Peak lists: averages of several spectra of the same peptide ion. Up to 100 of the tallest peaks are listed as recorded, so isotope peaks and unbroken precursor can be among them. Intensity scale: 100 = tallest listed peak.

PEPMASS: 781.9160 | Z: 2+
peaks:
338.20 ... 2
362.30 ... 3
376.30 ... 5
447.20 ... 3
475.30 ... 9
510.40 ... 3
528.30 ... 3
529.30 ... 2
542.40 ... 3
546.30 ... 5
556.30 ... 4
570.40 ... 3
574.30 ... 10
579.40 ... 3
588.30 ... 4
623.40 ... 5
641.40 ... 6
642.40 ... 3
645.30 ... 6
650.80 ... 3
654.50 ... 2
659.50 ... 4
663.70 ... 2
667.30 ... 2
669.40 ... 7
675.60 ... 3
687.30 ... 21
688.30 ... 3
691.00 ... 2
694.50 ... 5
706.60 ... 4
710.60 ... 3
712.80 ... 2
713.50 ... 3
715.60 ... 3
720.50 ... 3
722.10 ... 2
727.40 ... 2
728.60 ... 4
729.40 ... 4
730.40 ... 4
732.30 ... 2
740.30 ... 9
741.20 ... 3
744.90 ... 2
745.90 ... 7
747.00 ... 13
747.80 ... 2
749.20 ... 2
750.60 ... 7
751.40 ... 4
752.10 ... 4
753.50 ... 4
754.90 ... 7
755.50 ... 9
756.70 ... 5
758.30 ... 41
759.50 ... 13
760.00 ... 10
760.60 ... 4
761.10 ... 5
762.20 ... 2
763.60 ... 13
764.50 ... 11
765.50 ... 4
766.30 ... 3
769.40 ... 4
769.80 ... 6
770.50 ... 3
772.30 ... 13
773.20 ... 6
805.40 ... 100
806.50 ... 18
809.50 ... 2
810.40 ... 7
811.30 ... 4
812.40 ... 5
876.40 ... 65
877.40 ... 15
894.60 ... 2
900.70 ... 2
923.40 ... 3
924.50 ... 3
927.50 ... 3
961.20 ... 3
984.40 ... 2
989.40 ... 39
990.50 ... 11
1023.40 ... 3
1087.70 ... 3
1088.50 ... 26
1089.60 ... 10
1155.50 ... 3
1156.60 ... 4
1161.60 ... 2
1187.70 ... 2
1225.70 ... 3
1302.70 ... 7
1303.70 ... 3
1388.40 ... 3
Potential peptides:
1. LM[+15.9949]DVVLAPEQIYR | 0.99
Elemental formula: C70H115N17O21S | Calculated monoisotopic mass: 1561.8174 Da | Share of listed intensity explained: 57% | Backbone bonds with an ion: 8 of 12 | Source protein: Pre-mRNA-splicing factor cwf10 (cwf10, O94316) | Protein positions: 805-817 | Taxon: Schizosaccharomyces pombe | Stretches of unproven order: L1-M2, P8-E9, Q10-I11, Y12-R13
Fragment ions: y2 338.20, a4 447.20, b4 475.30, a5 546.30, b5-18 556.30, b5 574.30, y4 579.40, b6-18 669.40, b6 687.30, b6 M+1 688.30, b7-18 740.30, b7-18 M+1 741.20, b7 758.30, y6 805.40, y6 M+1 806.50, y7 876.40, y7 M+1 877.40, b9 984.40, y8 989.40, y8 M+1 990.50, y9 1088.50, y9 M+1 1089.60, y10 1187.70, b11 1225.70, y11 1302.70, y11 M+1 1303.70

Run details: Taxonomy: Schizosaccharomyces pombe. The method of fragmentation was CID. Fragment masses are of low resolution, good to about 0.5 m/z.